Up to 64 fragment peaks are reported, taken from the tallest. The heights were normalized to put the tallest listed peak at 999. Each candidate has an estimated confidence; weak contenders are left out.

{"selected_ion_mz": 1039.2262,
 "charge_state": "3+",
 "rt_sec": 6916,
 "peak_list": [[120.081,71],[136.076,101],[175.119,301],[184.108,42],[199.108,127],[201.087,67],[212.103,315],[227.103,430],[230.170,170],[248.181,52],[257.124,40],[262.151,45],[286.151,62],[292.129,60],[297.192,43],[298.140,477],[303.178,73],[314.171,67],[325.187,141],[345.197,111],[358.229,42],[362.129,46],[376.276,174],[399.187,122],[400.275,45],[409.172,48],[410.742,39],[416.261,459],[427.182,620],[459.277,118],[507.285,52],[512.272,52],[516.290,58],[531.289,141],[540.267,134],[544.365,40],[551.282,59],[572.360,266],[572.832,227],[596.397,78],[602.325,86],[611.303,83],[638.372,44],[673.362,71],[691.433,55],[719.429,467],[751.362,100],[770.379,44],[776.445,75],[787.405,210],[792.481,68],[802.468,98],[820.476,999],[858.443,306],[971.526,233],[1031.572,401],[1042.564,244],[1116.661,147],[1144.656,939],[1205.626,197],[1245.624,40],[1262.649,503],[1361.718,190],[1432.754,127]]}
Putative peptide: [+229.1629]-GATLFTPNLPEAELAVGYAIANAADLQR
Confidence in the match: near certain, 99%
Modified residues: a TMT 6/10/11-plex tag on the N-terminus
Chemical formula: C137[13C]4H224N35[15N]O43
Theoretical neutral mass: 3114.6553 Da
Precursor error: +0.5 ppm
Intensity explained: 88%
Cleavages seen: 21 of 27
Fragment matches: imm. F (120.081); imm. Y (136.076); y1 (175.119); int PN-CO (184.108); int TP (199.108); int EA (201.087); int PN (212.103); int PE (227.103); tag ion (230.170); int ANA (257.124); y2-NH3 (286.151); int GYA (292.129); int PEA (298.140); y2 (303.178); int AEL (314.171); int PNL (325.187); b2 (358.229); y3 (416.261); int PEAE (427.182); b3 (459.277); y4 (531.289); int PEAEL (540.267); a4 (544.365); int PNLPE (551.282); b4 (572.360); y5 (602.325); int PEAELA (611.303); y6 (673.362); a5 (691.433); b5 (719.429); y7-NH3 (770.379); y7 (787.405); a6 (792.481); b6-H2O (802.468); b6 (820.476); y8 (858.443); y9 (971.526); b8 (1031.572); y10 (1042.564); a9 (1116.661); b9 (1144.656); y11 (1205.626); y12-NH3 (1245.624); y12 (1262.649); y13 (1361.718); y14 (1432.754)

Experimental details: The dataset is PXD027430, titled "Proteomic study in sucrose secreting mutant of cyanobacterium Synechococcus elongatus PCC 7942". The specimen is from Synechococcus elongatus PCC 7942 = FACHB-805. Proteomic analysis of a Synechococcus elongatus PCC 7942 strain engineered for inducible sucrose secretion, to see how sucrose export changes the proteome. Samples were TMT-labelled and pooled, so the single run holds several conditions mixed together. Conditions of this sample: strain: PCC 7942. Proteins were cut into peptides with trypsin. Note that the instrument was Q Exactive HF.